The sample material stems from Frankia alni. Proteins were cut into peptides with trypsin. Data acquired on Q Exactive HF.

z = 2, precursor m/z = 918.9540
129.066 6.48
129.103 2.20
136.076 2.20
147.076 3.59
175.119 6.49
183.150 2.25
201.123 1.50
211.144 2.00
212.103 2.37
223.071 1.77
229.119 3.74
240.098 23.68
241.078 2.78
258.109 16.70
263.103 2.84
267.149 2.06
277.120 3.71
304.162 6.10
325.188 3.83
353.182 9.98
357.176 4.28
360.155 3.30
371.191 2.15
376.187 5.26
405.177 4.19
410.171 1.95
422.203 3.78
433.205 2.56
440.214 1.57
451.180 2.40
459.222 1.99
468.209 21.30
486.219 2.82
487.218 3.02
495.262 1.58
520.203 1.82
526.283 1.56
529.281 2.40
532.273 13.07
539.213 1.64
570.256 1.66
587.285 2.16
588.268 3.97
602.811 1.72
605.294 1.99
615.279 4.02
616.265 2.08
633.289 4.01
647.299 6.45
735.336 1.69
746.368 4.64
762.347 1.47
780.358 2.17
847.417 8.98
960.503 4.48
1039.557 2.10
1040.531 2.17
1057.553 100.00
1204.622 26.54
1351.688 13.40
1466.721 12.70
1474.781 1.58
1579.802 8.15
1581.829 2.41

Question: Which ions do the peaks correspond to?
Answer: 175.119 is y(1)+, 304.162 is y(2)+, 433.205 is y(3)+, 532.273 is y(4)+, 647.299 is y(5)+, 746.368 is y(6)+, 847.417 is y(7)+, 960.503 is y(8)+, 1057.553 is y(9)+, 529.281 is y(9)++, 1204.622 is y(10)+, 602.811 is y(10)++, 1351.688 is y(11)+, 1466.721 is y(12)+, 1579.802 is y(13)+, 258.109 is b(2)+, 371.191 is b(3)+, 486.219 is b(4)+, 633.289 is b(5)+, 780.358 is b(6)+, 1040.531 is y(9)-NH3+, 240.098 is b(2)-H2O+, 353.182 is b(3)-H2O+, 468.209 is b(4)-H2O+, 615.279 is b(5)-H2O+, 616.265 is b(5)-NH3+, 762.347 is b(6)-H2O+, 605.294 is a(5)+, 183.150 is internal PL-CO, 201.123 is internal TV, 211.144 is internal PL, 229.119 is internal LD, 263.103 is internal DF, 357.176 is internal QLD, 376.187 is internal LDF, 410.171 is internal DFF

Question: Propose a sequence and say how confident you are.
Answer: EQLDFFPLTVDVEER (0.99)

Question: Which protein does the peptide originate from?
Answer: Polyribonucleotide nucleotidyltransferase (pnp, Q0RDT1), residues 57 to 71.

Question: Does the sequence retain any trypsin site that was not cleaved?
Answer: No missed cleavages.